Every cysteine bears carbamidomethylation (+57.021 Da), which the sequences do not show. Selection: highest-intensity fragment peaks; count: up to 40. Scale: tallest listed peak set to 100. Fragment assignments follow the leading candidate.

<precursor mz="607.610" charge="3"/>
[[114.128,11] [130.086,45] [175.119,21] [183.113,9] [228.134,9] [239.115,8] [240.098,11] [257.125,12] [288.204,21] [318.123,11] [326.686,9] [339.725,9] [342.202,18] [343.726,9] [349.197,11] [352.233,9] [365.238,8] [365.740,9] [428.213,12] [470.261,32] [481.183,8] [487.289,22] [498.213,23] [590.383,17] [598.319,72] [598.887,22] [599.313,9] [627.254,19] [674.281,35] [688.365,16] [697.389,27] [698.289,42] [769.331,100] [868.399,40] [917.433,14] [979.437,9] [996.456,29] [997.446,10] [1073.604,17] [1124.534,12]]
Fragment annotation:
  175.119 y1 +R
  288.204 y2 +L
  688.365 y6
  917.433 y8 +ND
  428.213 b4
  674.281 b6 +MD
  130.086 a1
Assignment: [Dimethyl]-EAAQMDMVNDGVEDLR 40%

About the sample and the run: The sample was taken from Mus musculus. The protease here was trypsin. Measured on LTQ Orbitrap (HCD).